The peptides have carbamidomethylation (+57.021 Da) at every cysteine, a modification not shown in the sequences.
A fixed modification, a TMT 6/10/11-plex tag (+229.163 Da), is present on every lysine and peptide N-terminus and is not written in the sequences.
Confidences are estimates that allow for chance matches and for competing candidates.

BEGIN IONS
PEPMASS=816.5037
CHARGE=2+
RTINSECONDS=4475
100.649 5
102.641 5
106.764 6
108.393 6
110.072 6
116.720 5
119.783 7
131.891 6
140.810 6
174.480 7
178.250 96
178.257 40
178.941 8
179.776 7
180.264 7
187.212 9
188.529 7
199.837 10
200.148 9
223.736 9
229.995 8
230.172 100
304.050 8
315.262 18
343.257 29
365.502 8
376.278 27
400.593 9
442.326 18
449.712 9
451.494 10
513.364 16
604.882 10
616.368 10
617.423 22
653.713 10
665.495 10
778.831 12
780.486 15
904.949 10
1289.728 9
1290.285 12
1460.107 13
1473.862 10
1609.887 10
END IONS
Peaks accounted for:
imm. H: 110.07
intact tag: 230.17
a1: 315.26
b1: 343.26
y1: 376.28
b2: 442.33
b3: 513.36
y4: 617.42
y5: 780.49
Peptide matches:
1) IVATTHYGALK	near certain
Mods: only the fixed ones | Molecular formula: C70[13C]8H128N16[15N]2O19 | Calculated mass: 1630.9812 Da | Explained intensity: 37% | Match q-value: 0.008 | Neutral mass: 1630.993 Da | Residues the ladder does not order: T4-H6, G8-L10

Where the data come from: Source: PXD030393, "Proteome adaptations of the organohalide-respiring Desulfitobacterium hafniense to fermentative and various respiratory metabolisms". The sample material stems from Desulfitobacterium hafniense DCB-2. Sample conditions: strain: DCB-2; material: cells; extract: OFF-Gel peptide fraction; fraction: 12. The proteins had been digested by trypsin. How were the spectra acquired? On Orbitrap Fusion Lumos, using HCD.